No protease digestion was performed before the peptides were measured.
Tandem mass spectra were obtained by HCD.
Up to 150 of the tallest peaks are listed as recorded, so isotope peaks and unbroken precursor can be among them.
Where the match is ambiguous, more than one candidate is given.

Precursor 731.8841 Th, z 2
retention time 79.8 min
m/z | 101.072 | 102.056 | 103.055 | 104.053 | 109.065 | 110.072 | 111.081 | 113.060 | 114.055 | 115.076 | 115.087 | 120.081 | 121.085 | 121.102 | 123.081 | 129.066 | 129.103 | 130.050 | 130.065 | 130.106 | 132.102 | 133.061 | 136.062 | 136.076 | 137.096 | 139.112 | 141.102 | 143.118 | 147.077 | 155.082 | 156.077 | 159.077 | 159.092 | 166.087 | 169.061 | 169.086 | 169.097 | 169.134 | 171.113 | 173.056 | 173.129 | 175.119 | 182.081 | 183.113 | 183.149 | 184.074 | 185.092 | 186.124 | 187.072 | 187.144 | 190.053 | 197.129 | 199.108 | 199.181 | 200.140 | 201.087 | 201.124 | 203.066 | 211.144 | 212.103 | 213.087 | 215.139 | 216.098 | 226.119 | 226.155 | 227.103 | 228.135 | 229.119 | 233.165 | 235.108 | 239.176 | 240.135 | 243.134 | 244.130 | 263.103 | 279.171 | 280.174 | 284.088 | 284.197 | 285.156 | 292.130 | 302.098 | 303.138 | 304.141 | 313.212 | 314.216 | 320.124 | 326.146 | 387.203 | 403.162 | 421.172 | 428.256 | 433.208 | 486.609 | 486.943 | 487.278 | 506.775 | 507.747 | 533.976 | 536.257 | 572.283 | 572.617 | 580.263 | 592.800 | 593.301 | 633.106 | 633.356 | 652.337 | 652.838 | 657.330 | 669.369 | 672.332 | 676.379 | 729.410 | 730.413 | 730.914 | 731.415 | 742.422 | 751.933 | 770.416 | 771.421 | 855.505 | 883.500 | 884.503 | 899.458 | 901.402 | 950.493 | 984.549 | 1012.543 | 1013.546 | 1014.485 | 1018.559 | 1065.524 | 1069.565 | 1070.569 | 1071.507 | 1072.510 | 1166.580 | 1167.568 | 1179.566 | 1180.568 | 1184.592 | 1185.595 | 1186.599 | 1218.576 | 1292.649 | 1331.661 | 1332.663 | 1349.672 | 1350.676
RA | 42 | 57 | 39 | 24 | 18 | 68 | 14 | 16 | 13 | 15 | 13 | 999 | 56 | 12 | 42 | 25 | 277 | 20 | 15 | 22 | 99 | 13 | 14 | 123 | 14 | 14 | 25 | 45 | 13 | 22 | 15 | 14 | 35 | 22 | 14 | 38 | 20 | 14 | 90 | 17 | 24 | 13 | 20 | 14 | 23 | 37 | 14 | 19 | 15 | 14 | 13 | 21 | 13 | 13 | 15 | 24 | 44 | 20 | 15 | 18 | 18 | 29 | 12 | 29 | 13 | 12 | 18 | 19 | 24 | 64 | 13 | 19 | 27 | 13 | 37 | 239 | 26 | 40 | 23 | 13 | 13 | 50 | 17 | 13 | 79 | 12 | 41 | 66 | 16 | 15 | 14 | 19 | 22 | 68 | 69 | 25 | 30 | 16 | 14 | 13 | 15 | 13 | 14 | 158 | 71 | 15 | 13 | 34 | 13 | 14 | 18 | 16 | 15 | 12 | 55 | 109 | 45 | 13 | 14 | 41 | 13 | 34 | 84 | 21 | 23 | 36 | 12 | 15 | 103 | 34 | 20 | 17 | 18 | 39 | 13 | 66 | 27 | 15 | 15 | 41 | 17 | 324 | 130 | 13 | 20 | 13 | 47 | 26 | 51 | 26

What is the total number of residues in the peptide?
Length: 13 residues.

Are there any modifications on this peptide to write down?
No modifications to list.

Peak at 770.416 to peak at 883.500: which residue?
Gap 113.084: leucine or isoleucine (L/I), residue mass 113.084.

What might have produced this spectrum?
IGLNDRTIEGDFL 99%

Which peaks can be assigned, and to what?
120.081 = immonium F; 1184.592 = b11; 279.171 = y2; 592.800 = b11++; 1185.595 = b11 isotope; 1012.543 = b9; 132.102 = y1; 171.113 = b2; 883.500 = b8; 593.301 = b11++ isotope; 235.108 = int(DF-CO); 102.056 = immonium E; 121.085 = immonium F isotope; 1349.672 = y12; 302.098 = int(EGD); 1331.661 = b12; 143.118 = a2; 1179.566 = y10; 320.124 = int(GDF); 770.416 = b7; 284.088 = int(EGD-H2O); 1069.565 = b10; 263.103 = int(DF); 855.505 = a8; 1013.546 = b9 isotope; 652.337 = b6-NH3; 506.775 = b9++; 215.139 = int(TI); 243.134 = int(IE); 1350.676 = y12 isotope; 1332.663 = b12 isotope; 280.174 = y2 isotope; 284.197 = b3; 433.208 = y4-H2O; 197.129 = int(TI-H2O); 884.503 = b8 isotope; 228.135 = int(LN); 1065.524 = y9; 669.369 = b6; 1180.568 = y10 isotope; 173.056 = int(GD); 187.072 = int(EG); 984.549 = a9; 1166.580 = b11-H2O; 200.140 = int(LN-CO); 1167.568 = b11-NH3; 159.077 = int(EG-CO); 187.144 = int(TI-CO); 580.263 = y5; 169.061 = int(EG-H2O); 657.330 = b12-H2O++; 285.156 = int(GLN); 1070.569 = b10 isotope; 742.422 = a7; 771.421 = b7 isotope; 1292.649 = y11; 1186.599 = b11 2nd isotope; 950.493 = y8

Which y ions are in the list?
y1, y2, y5, y8, y9, y10, y11 and y12.

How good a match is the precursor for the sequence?
A theoretical m/z of 731.8805 puts the error at +5.0 ppm.

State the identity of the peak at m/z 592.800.
At m/z 592.800 the ion is b11++, which denotes the first 11 residues (IGLNDRTIEGD), charge 2+.

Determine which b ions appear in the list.
b2, b3, b6, b7, b8, b9, b10, b11 and b12.